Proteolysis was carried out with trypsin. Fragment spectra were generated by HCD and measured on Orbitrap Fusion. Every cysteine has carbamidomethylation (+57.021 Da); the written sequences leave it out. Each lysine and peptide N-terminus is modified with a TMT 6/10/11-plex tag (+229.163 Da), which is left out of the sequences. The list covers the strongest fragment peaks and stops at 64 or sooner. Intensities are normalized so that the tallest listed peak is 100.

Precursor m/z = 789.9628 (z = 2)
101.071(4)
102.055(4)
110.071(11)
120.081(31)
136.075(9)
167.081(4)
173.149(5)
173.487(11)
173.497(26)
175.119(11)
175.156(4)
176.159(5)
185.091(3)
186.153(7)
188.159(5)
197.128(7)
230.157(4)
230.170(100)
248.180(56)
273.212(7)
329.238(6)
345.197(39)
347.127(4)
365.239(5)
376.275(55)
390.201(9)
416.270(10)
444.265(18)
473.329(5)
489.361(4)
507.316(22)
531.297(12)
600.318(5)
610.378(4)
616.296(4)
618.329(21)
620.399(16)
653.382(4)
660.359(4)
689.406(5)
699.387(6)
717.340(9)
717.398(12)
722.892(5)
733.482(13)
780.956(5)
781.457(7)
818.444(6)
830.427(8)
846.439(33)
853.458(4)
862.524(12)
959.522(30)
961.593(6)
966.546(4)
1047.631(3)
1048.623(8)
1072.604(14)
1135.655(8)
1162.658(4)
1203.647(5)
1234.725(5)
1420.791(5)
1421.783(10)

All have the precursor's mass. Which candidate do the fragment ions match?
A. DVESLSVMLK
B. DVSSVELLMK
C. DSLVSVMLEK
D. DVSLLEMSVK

B = DVSSVELLMK.

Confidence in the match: very high
Marked peaks: E immonium (102.055); whole tag (230.170); b1 (345.197); y1 (376.275); a2 (416.270); b2 (444.265); y2 (507.316); b3 (531.297); b4-H2O (600.318); b4 (618.329); y3 (620.399); a5 (689.406); b5-H2O (699.387); b5 (717.398); y4 (733.482); parent-H2O++ (780.956); parent-H2O++ isotope (781.457); a6 (818.444); b6 (846.439); y5 (862.524); b7 (959.522); y6 (961.593); y7 (1048.623); b8 (1072.604); y8 (1135.655); b9 (1203.647); y9 (1234.725)